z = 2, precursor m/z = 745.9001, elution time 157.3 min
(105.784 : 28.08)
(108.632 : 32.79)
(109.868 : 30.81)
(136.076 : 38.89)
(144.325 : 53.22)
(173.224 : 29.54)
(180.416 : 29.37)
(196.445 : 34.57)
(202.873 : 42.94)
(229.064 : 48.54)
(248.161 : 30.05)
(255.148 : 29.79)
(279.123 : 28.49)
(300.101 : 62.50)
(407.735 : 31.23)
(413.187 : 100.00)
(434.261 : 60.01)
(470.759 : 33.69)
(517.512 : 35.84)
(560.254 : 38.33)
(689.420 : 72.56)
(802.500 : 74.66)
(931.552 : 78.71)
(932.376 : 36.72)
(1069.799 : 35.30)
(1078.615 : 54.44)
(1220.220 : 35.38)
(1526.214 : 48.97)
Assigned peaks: y2 +TK = 248.161 | y4 +SV = 434.261 | y7 +IAA = 689.420 | y8 +I = 802.500 | y9 +E = 931.552 | y10 +F = 1078.615 | b2 +MN(-nh3) = 229.064 | b3 +A = 300.101 | b4 +I = 413.187 | b5 +F = 560.254
Proposed peptide: MN(-nh3)AIFEIIAASVTK
Posterior probability: 0.75
Observed mass: 1489.786 Da

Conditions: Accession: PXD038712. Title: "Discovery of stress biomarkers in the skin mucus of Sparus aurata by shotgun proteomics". Derived from Sparus aurata. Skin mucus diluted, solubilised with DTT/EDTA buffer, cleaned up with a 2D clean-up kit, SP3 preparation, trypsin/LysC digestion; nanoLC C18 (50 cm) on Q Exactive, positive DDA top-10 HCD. Sample details: material: skin mucus; treatment: hypoxia. Enzymatic digestion was performed using trypsin. Tandem mass spectra were obtained on Q Exactive.